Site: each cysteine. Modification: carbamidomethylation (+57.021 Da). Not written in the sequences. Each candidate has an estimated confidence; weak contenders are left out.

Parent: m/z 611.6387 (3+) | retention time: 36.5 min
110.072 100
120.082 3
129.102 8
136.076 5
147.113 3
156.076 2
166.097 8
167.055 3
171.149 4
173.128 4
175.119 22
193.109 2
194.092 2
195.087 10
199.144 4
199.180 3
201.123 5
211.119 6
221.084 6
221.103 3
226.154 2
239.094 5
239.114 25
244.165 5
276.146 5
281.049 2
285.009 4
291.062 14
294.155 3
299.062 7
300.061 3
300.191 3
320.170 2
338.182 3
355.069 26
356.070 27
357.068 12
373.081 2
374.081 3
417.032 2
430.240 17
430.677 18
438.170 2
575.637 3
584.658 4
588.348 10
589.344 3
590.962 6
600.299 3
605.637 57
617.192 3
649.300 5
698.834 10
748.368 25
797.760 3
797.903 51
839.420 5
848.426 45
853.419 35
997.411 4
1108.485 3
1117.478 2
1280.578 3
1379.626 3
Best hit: HTVVVYCDRDTQLAR - 99%
Mods: only the fixed ones
Chemical formula: C77H125N25O25S
Monoisotopic mass: 1831.8999 Da
Precursor mass error: -3.1 ppm
Cleavages seen: 8 of 14
Protein match: Dephospho-CoA kinase domain-containing protein (Dcakd, Q8BHC4)
Position in protein: 129-143
Taxon: Mus musculus
Observed mass: 1831.894 Da
Order not shown by the fragments: Y6-D8, R9-D10, T11-A14
Peak assignments: 110.072 immonium H, 136.076 immonium Y, 171.149 internal VV-CO, 173.128 internal TV-CO, 175.119 y1+, 199.144 internal VV, 201.123 internal TV, 211.119 a2+, 221.103 b2-H2O+, 239.114 b2+, 300.191 internal TVV, 320.170 b3-H2O+, 338.182 b3+, 430.240 y7++, 588.348 y5+, 605.637 precursor-H2O+++, 649.300 y10++, 698.834 y11++, 748.368 y12++, 797.903 y13++, 839.420 y14-H2O++, 848.426 y14++, 1280.578 y10-NH3+, 1379.626 y11-NH3+

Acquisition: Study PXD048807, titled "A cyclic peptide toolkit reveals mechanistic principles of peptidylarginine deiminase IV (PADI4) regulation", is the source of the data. Source organism: Mus musculus. Sample details: strain: E14 mouse embryonic stem cells; material: cell lysate; genotype: stable expression of human PADI4; extract: cyclic peptide pull-down. The peptides result from digestion with trypsin. These are HCD spectra acquired on Q Exactive.